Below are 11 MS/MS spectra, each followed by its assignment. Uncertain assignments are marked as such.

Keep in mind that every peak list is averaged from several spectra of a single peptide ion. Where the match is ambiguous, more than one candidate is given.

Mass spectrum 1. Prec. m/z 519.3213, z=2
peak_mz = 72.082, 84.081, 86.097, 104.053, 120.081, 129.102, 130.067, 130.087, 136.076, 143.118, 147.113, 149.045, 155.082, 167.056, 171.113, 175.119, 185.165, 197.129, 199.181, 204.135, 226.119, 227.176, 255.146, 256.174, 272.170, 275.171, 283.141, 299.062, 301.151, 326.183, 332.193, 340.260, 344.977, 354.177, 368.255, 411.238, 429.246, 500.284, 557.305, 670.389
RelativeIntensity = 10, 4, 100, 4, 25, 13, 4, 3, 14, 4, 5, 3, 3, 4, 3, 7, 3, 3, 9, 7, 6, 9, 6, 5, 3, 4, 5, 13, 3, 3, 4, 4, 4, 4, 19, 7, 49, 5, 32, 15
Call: (+27.99)-IILLGAPGAGK
Match probability: 99%
Protein match: Adenylate kinase (adk, P69441); Position in protein: 3-13
Peaks accounted for: 147.113 is y1 +K, 204.135 is y2 +G, 275.171 is y3 +A, 332.193 is y4 +G, 429.246 is y5 +P, 500.284 is y6 +A, 557.305 is y7 +G, 670.389 is y8 +L, 368.255 is b3 +(+27.99)-IIL, 129.102 is y1-H2O, 130.087 is y1-NH3, 227.176 is a2, 340.260 is a3, 143.118 is internal LG-CO, 155.082 is internal PG, 171.113 is internal LG, 226.119 is internal GAP, 283.141 is internal GAPG, 84.081 is imm. K-NH3, 86.097 is imm. L/I

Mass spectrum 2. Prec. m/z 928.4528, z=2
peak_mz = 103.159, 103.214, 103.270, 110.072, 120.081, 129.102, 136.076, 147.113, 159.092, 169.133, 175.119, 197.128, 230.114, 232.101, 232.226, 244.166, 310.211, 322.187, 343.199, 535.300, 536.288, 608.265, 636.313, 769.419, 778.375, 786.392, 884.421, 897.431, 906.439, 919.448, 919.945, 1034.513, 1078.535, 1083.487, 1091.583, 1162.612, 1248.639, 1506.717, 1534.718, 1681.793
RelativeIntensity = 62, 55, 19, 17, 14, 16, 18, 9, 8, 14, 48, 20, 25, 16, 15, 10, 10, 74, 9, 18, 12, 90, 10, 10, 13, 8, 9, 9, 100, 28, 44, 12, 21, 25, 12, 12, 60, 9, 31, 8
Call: TQLQDAVPMTLGQEFR + a sodium ion in place of a proton (+21.982 Da) (site open)
Match probability: 90%
Protein match: Aspartate ammonia-lyase (aspA, P0AC38); Position in protein: 190-205
Peaks accounted for: 175.119 is y1 +R, 322.187 is y2 +F, 636.313 is y5 +GQE, 1078.535 is y9, 1248.639 is y11 +AV, 230.114 is b2 +TQ, 343.199 is b3 +L, 608.265 is b5 +QD(+21.98), 778.375 is b7 +AV, 1534.718 is b14, 1681.793 is b15 +F, 1506.717 is a14, 919.448 is p-H2O²⁺, 919.945 is p-NH3²⁺, 169.133 is internal VP-CO, 197.128 is internal VP, 120.081 is imm. F

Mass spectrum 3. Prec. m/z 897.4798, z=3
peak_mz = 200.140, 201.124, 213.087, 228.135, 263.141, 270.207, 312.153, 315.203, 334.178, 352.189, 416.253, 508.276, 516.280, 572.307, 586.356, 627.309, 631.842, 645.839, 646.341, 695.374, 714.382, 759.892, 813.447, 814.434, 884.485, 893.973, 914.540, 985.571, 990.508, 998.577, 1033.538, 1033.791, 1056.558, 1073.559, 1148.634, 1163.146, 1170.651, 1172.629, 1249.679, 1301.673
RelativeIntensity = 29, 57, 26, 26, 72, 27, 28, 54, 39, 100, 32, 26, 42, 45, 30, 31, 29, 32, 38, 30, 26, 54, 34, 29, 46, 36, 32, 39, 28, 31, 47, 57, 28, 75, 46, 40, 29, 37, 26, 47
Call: SLDDAQIALAVI(+15.99)NTTYASQIGLTPAK
Match probability: 90%
Protein match: D-methionine-binding lipoprotein MetQ (metQ, P28635); Position in protein: 190-215
Peaks accounted for: 315.203 is y3 +PAK, 416.253 is y4 +T, 586.356 is y6 +GL, 914.540 is y9 +SQI, 985.571 is y10 +A, 1148.634 is y11 +Y, 1249.679 is y12 +T, 201.124 is b2 +SL, 200.140 is y2-H2O

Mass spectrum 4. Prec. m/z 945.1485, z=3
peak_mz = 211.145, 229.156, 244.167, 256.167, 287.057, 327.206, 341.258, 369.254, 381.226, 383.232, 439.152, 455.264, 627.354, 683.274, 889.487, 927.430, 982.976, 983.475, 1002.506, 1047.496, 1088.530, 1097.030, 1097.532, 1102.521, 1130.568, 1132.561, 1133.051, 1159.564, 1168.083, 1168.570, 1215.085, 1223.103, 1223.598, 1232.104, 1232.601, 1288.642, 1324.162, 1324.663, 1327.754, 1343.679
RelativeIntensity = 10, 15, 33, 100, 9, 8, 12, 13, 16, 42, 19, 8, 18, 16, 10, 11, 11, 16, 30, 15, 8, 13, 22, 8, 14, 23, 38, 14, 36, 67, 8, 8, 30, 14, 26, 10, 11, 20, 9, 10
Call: ALALQAAVEGCVNHMWTISCLQLHPK
Match probability: 60%
Also possible: another sequence or form [40%]
Peaks accounted for: 244.167 is y2 +PK, 381.226 is y3 +H, 256.167 is b3 +ALA, 369.254 is b4 +L, 1223.598 is b13-NH3, 1097.532 is b21-H2O²⁺, 341.258 is a4

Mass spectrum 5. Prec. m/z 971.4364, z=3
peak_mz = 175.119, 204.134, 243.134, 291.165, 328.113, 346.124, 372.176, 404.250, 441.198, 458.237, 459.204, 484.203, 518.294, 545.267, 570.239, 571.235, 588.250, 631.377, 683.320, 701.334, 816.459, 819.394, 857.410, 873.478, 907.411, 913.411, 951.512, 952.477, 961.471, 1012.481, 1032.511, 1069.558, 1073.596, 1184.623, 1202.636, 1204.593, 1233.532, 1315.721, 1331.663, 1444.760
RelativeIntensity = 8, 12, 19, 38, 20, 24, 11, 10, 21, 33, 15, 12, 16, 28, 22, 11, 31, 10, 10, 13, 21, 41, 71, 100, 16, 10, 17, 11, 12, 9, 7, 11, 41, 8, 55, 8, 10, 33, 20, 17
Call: KWDMQFAPSIC(+57.02)QQC(+57.02)SIGCNISPGER
Match probability: 60%
Also possible: another sequence or form [40%]
Peaks accounted for: 175.119 is y1 +R, 458.237 is y4 +PGE, 545.267 is y5 +S, 907.411 is b7, 1204.593 is b10 +PSI, 1233.532 is y22-NH3²⁺

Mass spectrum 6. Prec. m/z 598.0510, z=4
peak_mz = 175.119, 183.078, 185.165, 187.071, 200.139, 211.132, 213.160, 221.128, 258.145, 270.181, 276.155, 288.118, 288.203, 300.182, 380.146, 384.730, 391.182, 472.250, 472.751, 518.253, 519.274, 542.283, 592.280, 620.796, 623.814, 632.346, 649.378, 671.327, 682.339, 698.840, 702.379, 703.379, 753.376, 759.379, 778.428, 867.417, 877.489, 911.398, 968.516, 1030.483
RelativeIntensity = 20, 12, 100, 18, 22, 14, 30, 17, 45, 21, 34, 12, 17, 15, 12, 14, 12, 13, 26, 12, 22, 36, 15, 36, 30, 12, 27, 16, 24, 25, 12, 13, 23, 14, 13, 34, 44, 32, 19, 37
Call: VIKNH(+57.02)FASEYIYNAYKDEK
Match probability: 60%
Also possible: VIK(+57.02)NHFASEYIYNAYKDEK [20%]; (+57.02)-VIKNHFASEYIYNAYKDEK [15%]
Protein match: Bifunctional aldehyde-alcohol dehydrogenase AdhE (adhE, P0A9Q7); Position in protein: 66-84
Peaks accounted for under the best match: 276.155 is y2 +EK, 391.182 is y3 +D, 519.274 is y4 +K, 682.339 is y5 +Y, 753.376 is y6 +A, 867.417 is y7 +N, 1030.483 is y8 +Y, 213.160 is b2 +VI, 649.378 is b5 +KNH(+57.02), 542.283 is b9²⁺, 623.814 is b10²⁺ +Y, 258.145 is y2-H2O, 632.346 is b5-NH3, 778.428 is b6-H2O, 185.165 is a2, 288.118 is internal ASE, 380.146 is internal SEY

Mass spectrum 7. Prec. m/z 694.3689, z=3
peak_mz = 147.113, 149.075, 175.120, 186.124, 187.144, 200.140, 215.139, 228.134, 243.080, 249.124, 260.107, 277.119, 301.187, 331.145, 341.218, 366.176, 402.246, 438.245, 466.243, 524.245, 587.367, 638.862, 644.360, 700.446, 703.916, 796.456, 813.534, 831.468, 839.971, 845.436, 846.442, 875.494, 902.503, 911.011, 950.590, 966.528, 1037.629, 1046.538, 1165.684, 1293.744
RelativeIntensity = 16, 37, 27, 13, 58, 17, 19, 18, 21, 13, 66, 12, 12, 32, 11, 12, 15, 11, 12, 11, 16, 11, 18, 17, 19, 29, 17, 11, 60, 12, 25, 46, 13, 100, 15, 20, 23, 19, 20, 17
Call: MQAASGQLQQSHLLK(+58.01)QVR
Match probability: 60%
Also possible: another sequence or form [40%]
Peaks accounted for: 175.120 is y1 +R, 402.246 is y3 +QV, 260.107 is b2 +MQ, 331.145 is b3 +A, 638.862 is y10-H2O²⁺, 831.468 is y14-H2O²⁺, 902.503 is y16-H2O²⁺, 966.528 is y17-H2O²⁺, 243.080 is b2-NH3, 466.243 is internal QSHL

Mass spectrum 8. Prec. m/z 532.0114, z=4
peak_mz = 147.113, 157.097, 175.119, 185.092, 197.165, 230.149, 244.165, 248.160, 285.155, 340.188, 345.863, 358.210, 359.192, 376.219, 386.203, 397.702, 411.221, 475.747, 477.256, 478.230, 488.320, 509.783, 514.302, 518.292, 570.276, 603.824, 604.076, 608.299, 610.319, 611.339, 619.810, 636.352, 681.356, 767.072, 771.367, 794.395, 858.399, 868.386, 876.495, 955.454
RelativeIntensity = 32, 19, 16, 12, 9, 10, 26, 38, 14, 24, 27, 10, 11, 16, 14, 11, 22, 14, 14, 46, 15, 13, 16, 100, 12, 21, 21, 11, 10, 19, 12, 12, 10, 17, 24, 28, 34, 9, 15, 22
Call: KISVM(+15.99)GHGM(+43.01)GIPSC(+57.02)SIYTK
Match probability: 85%
Also possible: another sequence or form [15%]
Protein match: Purine nucleoside phosphorylase DeoD-type (deoD, P0ABP8); Position in protein: 57-75
Peaks accounted for: 147.113 is y1 +K, 248.160 is y2 +T, 411.221 is y3 +Y, 611.339 is y5 +SI, 771.367 is y6 +C(+57.02), 858.399 is y7 +S, 955.454 is y8 +P, 478.230 is y8²⁺, 230.149 is y2-H2O

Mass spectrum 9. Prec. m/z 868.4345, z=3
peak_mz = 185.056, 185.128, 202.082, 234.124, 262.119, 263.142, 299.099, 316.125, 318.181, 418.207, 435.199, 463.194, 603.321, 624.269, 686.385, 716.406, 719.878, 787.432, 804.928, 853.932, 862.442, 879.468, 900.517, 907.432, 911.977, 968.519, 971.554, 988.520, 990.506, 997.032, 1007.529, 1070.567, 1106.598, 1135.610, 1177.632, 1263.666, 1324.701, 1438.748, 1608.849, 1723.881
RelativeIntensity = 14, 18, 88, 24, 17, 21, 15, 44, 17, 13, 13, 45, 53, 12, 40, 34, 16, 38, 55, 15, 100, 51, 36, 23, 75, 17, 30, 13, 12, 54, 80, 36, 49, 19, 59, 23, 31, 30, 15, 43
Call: NSNFF(+0.98)GLVDGLNFAVQYLGKNER
Match probability: 99%
Protein match: Outer membrane porin F (ompF, P02931); Position in protein: 163-185
Peaks accounted for: 418.207 is y3 +NER, 603.321 is y5 +GK, 716.406 is y6 +L, 879.468 is y7 +Y, 1007.529 is y8 +Q, 1106.598 is y9 +V, 1177.632 is y10 +A, 1324.701 is y11 +F, 1438.748 is y12 +N, 719.878 is y12²⁺, 1608.849 is y14 +GL, 804.928 is y14²⁺, 1723.881 is y15 +D, 862.442 is y15²⁺, 911.977 is y16²⁺ +V, 968.519 is y17²⁺ +L, 997.032 is y18²⁺ +G, 202.082 is b2 +NS, 316.125 is b3 +N, 463.194 is b4 +F, 990.506 is y8-NH3, 853.932 is y15-NH3²⁺, 988.520 is y18-NH3²⁺, 185.056 is b2-NH3, 299.099 is b3-NH3, 435.199 is a4, 234.124 is internal NF-CO, 262.119 is internal NF, 318.181 is internal FAV

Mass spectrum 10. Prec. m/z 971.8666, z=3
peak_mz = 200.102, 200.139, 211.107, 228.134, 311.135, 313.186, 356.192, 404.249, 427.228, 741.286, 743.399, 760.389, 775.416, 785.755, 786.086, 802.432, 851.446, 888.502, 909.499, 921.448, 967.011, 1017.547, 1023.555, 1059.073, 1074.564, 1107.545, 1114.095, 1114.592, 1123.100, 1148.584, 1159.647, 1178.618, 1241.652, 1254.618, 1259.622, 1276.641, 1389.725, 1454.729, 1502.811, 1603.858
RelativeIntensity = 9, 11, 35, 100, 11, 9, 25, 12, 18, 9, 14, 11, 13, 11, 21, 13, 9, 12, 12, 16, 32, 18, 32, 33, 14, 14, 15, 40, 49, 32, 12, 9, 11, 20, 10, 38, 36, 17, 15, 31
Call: LEAKVQQAIDTITLLQMEIEELKEK
Match probability: 99%
Protein match: Cell division protein ZapB (zapB, P0AF36); Position in protein: 11-35
Peaks accounted for: 404.249 is y3 +KEK, 775.416 is y6 +EEL, 888.502 is y7 +I, 1017.547 is y8 +E, 1148.584 is y9 +M, 1276.641 is y10 +Q, 1389.725 is y11 +L, 1502.811 is y12 +L, 1603.858 is y13 +T, 802.432 is y13²⁺, 909.499 is y15²⁺ +TI, 967.011 is y16²⁺ +D, 1023.555 is y17²⁺ +I, 1059.073 is y18²⁺ +A, 1123.100 is y19²⁺ +Q, 1259.622 is y10-NH3, 743.399 is y12-NH3²⁺, 1114.095 is y19-H2O²⁺, 1114.592 is y19-NH3²⁺, 1178.618 is y20-NH3²⁺, 200.102 is internal QA, 200.139 is internal AK, 228.134 is internal VQ, 313.186 is internal QAI, 356.192 is internal VQQ, 427.228 is internal VQQA

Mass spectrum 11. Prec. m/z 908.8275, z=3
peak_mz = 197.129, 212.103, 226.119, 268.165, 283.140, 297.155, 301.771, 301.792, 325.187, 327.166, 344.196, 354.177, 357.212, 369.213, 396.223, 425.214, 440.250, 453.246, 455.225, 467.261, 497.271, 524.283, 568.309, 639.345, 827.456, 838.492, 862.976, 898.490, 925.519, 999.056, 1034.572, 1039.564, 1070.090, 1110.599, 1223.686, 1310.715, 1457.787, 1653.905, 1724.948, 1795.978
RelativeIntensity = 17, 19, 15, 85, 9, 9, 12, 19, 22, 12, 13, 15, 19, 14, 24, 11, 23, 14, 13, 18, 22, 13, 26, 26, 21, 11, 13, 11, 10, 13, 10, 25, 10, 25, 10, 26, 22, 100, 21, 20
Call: ATLATGAAATVAAPVF(+0.98)SLANSGGPRPQVK
Match probability: 90%
Protein match: DNA translocase FtsK (ftsK, P46889); Position in protein: 558-586
Peaks accounted for: 838.492 is y8, 925.519 is y9 +S, 1039.564 is y10 +N, 1110.599 is y11 +A, 1223.686 is y12 +L, 1310.715 is y13 +S, 999.056 is y20²⁺, 1034.572 is y21²⁺ +A, 1070.090 is y22²⁺ +A, 357.212 is b4, 268.165 is b3-H2O, 440.250 is b5-H2O, 497.271 is b6-H2O, 568.309 is b7-H2O, 639.345 is b8-H2O, 197.129 is internal PV, 212.103 is internal GGP, 226.119 is internal PQ, 325.187 is internal PQV

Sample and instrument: Sample organism: Escherichia coli. Frag. method: HCD.